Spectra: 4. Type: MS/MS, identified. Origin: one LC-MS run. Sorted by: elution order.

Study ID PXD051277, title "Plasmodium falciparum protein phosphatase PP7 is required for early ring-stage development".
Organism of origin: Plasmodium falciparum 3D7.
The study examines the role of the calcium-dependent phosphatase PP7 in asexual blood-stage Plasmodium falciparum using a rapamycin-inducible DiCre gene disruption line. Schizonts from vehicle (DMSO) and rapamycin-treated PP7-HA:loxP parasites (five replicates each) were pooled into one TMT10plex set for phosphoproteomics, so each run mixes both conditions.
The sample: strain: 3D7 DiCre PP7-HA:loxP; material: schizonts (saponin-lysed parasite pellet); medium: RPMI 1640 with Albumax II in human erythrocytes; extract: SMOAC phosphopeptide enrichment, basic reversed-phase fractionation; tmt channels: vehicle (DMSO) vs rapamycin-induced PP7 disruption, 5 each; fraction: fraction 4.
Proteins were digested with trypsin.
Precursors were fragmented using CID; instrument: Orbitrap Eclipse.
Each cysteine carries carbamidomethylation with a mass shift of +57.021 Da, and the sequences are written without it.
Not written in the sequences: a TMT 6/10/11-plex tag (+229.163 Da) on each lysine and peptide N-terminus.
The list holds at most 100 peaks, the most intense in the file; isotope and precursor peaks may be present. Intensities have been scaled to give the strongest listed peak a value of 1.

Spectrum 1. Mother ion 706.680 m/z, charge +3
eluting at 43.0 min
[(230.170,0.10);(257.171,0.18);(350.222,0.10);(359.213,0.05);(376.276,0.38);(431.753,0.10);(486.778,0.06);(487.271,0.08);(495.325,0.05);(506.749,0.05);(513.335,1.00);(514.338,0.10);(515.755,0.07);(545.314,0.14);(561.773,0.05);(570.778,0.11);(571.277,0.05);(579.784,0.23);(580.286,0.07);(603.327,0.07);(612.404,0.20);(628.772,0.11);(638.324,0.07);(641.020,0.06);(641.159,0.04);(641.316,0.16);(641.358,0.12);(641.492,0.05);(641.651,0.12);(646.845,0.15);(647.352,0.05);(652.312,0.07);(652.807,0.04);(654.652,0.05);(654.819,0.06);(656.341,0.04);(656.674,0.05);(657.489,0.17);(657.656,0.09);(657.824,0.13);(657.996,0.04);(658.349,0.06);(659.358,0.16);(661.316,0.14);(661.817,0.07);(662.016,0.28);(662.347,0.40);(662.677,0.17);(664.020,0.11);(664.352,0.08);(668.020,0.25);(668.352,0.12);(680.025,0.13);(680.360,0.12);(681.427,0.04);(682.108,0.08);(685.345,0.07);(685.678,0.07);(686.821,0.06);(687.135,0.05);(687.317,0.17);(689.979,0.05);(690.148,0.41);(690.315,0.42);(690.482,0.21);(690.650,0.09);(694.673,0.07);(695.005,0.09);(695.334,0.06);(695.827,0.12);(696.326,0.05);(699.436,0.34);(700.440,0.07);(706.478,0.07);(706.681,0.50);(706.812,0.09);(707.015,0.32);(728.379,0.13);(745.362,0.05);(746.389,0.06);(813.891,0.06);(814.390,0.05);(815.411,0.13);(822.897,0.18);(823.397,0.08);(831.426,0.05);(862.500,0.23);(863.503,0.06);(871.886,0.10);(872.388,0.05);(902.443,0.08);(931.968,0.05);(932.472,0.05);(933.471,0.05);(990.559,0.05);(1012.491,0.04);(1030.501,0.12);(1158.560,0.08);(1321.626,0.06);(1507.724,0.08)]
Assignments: 376.276 -> y1; 513.335 -> y2; 257.171 -> y2++; 612.404 -> y3; 699.436 -> y4; 350.222 -> y4++; 862.500 -> y5; 431.753 -> y5++; 990.559 -> y6; 603.327 -> y8++; 686.821 -> y9++; 359.213 -> b1; 545.314 -> b3; 659.358 -> b4; 746.389 -> b5; 871.886 -> b13++; 495.325 -> y2-H2O; 681.427 -> y4-H2O; 486.778 -> y6-H2O++; 487.271 -> y6-NH3++; 831.426 -> y13-H3PO4++; 728.379 -> b5-H2O; 815.411 -> b6-H3PO4; 902.443 -> b7-H3PO4; 1030.501 -> b8-H3PO4; 1158.560 -> b9-H3PO4; 1321.626 -> b10-H3PO4; 1507.724 -> b12-H3PO4; 822.897 -> b13-H3PO4++; 706.681 -> precursor+++; 230.170 -> intact tag; 514.338 -> y2 iso1; 700.440 -> y4 iso1; 707.015 -> precursor+++ iso1; 823.397 -> b13-H3PO4++ iso1; 863.503 -> y5 iso1; 872.388 -> b13++ iso1
Candidates, best first:
1. ESVNSS(+79.97)SQQYSVHK: 95%
Formula: C81[13C]8H143N22[15N]2O33P | Cleavages seen: 11 of 13 | Protein match: Glideosome-associated protein 40, putative (PF3D7_0515700, Q8I3V1) | Position in protein: 389-402

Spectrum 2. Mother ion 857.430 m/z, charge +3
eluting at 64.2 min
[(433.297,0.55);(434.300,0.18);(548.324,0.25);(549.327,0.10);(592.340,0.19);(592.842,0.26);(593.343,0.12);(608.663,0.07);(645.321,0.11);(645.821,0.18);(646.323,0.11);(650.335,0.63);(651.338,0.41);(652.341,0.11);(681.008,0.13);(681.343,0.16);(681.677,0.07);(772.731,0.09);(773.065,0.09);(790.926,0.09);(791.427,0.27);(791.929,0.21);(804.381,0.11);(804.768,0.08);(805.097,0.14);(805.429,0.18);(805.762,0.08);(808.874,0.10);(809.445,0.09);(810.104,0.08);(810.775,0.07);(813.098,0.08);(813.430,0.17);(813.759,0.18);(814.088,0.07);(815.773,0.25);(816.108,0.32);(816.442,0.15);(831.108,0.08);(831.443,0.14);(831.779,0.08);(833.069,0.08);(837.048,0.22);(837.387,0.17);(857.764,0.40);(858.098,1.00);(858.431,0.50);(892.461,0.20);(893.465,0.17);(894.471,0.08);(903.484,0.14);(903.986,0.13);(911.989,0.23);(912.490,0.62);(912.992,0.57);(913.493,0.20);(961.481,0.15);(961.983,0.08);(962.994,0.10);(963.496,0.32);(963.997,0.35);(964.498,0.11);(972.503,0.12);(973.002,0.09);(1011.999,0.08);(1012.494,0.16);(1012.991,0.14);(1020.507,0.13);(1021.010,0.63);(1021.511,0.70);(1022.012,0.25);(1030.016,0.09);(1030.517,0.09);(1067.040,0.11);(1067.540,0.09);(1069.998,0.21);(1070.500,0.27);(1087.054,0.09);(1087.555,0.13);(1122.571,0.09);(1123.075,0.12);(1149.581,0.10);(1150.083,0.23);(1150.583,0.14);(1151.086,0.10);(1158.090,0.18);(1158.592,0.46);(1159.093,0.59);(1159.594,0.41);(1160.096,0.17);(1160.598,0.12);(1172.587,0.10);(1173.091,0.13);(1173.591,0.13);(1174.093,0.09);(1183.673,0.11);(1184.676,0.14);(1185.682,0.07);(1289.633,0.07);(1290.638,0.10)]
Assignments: 433.297 -> y2; 548.324 -> y3; 1183.673 -> y6; 592.340 -> y6++; 650.335 -> b4; 892.461 -> b6; 790.926 -> y10-H3PO4++; 911.989 -> y12-H3PO4++; 961.481 -> b7-H3PO4; 1289.633 -> b10-H3PO4; 645.321 -> b10-H3PO4++; 962.994 -> b13-H3PO4++; 1020.507 -> b14-H3PO4++; 434.300 -> y2 iso1; 549.327 -> y3 iso1; 592.842 -> y6++ iso1; 593.343 -> y6++ iso2; 645.821 -> b10-H3PO4++ iso1; 646.323 -> b10-H3PO4++ iso2; 651.338 -> b4 iso1; 652.341 -> b4 iso2; 893.465 -> b6 iso1; 894.471 -> b6 iso2; 1184.676 -> y6 iso1; 1185.682 -> y6 iso2; 1290.638 -> b10-H3PO4 iso1
Candidates, best first:
1. AYADIES(+79.97)RGDYKDDGK: 99%
Formula: C100[13C]12H176N24[15N]3O39P | Cleavages seen: 5 of 15 | Protein match: Nucleoside transporter 1 (NT1, Q8IDM6) | Position in protein: 10-25

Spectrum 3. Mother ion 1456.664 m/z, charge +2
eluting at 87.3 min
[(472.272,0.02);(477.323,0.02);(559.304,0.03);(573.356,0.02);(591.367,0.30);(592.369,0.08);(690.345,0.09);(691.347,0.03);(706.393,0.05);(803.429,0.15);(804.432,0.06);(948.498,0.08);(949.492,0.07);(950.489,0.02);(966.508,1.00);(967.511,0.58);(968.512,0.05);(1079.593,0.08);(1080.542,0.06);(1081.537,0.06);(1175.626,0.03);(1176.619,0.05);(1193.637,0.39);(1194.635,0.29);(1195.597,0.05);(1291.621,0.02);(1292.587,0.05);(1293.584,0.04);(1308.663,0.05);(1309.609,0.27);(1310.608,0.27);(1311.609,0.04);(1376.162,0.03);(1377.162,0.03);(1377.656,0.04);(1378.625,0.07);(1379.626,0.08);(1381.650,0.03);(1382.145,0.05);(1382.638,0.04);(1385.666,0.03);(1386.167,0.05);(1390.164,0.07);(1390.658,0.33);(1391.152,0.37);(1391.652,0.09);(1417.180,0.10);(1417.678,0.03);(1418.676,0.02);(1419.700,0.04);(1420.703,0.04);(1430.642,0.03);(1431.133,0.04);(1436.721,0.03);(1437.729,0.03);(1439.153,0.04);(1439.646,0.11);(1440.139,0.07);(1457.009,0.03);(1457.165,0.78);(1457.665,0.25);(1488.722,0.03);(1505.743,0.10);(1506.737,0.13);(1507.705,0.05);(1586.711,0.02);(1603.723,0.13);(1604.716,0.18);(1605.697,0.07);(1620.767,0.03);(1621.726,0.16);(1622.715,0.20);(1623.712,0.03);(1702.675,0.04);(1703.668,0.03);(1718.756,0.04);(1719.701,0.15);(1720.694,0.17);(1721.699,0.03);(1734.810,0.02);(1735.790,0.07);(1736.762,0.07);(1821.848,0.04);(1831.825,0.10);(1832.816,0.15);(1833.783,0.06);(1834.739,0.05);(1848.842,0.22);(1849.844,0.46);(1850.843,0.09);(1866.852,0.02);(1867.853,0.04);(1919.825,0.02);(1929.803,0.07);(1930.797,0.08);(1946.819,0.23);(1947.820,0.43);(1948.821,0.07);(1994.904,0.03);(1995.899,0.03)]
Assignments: 477.323 -> y2; 591.367 -> y3; 706.393 -> y4; 1079.593 -> y7; 1193.637 -> y8; 1308.663 -> y9; 1436.721 -> y10; 1603.723 -> y11; 1718.756 -> y12; 472.272 -> b2; 559.304 -> b3; 690.345 -> b4; 803.429 -> b5; 1080.542 -> b7; 1309.609 -> b9; 1719.701 -> b12; 1946.819 -> b14; 573.356 -> y3-H2O; 1175.626 -> y8-H2O; 1176.619 -> y8-NH3; 1419.700 -> y10-NH3; 1505.743 -> y11-H3PO4; 1620.767 -> y12-H3PO4; 1734.810 -> y13-H3PO4; 1292.587 -> b9-NH3; 1378.625 -> b10-H3PO4; 1621.726 -> b12-H3PO4; 1702.675 -> b12-NH3; 1848.842 -> b14-H3PO4; 1929.803 -> b14-NH3; 592.369 -> y3 iso1; 691.347 -> b4 iso1; 804.432 -> b5 iso1; 1081.537 -> b7 iso1; 1194.635 -> y8 iso1; 1293.584 -> b9-NH3 iso1; 1310.608 -> b9 iso1; 1311.609 -> b9 iso2; 1379.626 -> b10-H3PO4 iso1; 1420.703 -> y10-NH3 iso1; 1437.729 -> y10 iso1; 1506.737 -> y11-H3PO4 iso1; 1604.716 -> y11 iso1; 1703.668 -> b12-NH3 iso1; 1720.694 -> b12 iso1; 1721.699 -> b12 iso2; 1849.844 -> b14-H3PO4 iso1; 1850.843 -> b14-H3PO4 iso2; 1930.797 -> b14-NH3 iso1; 1947.820 -> b14 iso1; 1948.821 -> b14 iso2
Candidates, best first:
1. QNSMIYNNDS(+79.97)QDNIPYDNTK: 90%
2. QNSMINYNDS(+79.97)QDNIPYDNTK: 5%
Two adjacent residues could be the other way round.
Formula: C114[13C]8H189N30[15N]2O46PS | Cleavages seen: 15 of 19 | Protein match: Phosphoinositide-binding protein, putative (PF3D7_0704400, Q8IC26) | Position in protein: 774-793

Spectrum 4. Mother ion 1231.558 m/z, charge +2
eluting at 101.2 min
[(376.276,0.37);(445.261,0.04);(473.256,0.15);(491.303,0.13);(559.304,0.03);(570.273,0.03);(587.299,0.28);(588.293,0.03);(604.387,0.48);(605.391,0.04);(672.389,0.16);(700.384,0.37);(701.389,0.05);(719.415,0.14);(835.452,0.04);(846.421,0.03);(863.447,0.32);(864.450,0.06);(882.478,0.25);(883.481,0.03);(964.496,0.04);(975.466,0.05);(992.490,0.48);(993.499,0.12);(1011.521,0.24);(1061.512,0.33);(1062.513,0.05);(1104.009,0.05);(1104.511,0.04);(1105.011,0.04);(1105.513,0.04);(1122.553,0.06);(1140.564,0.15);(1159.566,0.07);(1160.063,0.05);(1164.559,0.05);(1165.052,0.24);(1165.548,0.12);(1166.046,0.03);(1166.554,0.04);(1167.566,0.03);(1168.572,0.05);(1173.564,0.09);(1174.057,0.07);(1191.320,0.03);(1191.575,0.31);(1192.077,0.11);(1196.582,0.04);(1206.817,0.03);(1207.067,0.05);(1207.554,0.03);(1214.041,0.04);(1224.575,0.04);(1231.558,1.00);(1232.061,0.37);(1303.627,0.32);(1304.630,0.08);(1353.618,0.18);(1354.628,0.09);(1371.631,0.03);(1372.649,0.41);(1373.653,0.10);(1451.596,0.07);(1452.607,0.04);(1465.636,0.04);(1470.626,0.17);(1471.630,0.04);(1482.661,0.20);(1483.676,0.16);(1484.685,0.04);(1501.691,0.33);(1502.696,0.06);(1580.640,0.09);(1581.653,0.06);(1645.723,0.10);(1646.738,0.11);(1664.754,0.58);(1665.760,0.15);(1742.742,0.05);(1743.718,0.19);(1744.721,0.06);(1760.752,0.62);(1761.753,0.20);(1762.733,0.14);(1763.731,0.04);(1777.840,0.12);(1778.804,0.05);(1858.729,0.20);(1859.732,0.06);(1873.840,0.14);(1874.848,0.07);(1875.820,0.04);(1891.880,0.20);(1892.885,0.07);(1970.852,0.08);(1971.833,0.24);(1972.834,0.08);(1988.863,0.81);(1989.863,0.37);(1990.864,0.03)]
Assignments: 376.276 -> y1; 491.303 -> y2; 604.387 -> y3; 719.415 -> y4; 882.478 -> y5; 1011.521 -> y6; 1140.564 -> y7; 1303.627 -> y8; 1470.626 -> y9; 1762.733 -> y11; 1875.820 -> y12; 473.256 -> b2; 587.299 -> b3; 700.384 -> b4; 863.447 -> b5; 992.490 -> b6; 1451.596 -> b9; 1580.640 -> b10; 1858.729 -> b12; 1122.553 -> y7-H2O; 1372.649 -> y9-H3PO4; 1501.691 -> y10-H3PO4; 1664.754 -> y11-H3PO4; 1777.840 -> y12-H3PO4; 1891.880 -> y13-H3PO4; 570.273 -> b3-NH3; 846.421 -> b5-NH3; 975.466 -> b6-NH3; 1061.512 -> b7-H3PO4; 1224.575 -> b8-H3PO4; 1353.618 -> b9-H3PO4; 1482.661 -> b10-H3PO4; 1645.723 -> b11-H3PO4; 1760.752 -> b12-H3PO4; 1873.840 -> b13-H3PO4; 1988.863 -> b14-H3PO4; 445.261 -> a2; 559.304 -> a3; 672.389 -> a4; 835.452 -> a5; 964.496 -> a6; 1231.558 -> precursor++; 605.391 -> y3 iso1; 701.389 -> b4 iso1; 864.450 -> b5 iso1; 883.481 -> y5 iso1; 993.499 -> b6 iso1; 1062.513 -> b7-H3PO4 iso1; 1232.061 -> precursor++ iso1; 1304.630 -> y8 iso1; 1354.628 -> b9-H3PO4 iso1; 1373.653 -> y9-H3PO4 iso1; 1452.607 -> b9 iso1; 1471.630 -> y9 iso1; 1483.676 -> b10-H3PO4 iso1; 1484.685 -> b10-H3PO4 iso2; 1502.696 -> y10-H3PO4 iso1; 1581.653 -> b10 iso1; 1646.738 -> b11-H3PO4 iso1; 1665.760 -> y11-H3PO4 iso1; 1761.753 -> b12-H3PO4 iso1; 1763.731 -> y11 iso1; 1859.732 -> b12 iso1; 1874.848 -> b13-H3PO4 iso1; 1892.885 -> y13-H3PO4 iso1; 1989.863 -> b14-H3PO4 iso1; 1990.864 -> b14-H3PO4 iso2
Candidates, best first:
1. NENIYES(+79.97)YEEYDIDK: 99%
Formula: C100[13C]8H159N20[15N]2O41P | Cleavages seen: 13 of 14 | Protein match: Uncharacterized protein (PF3D7_0308300, O77324) | Position in protein: 64-78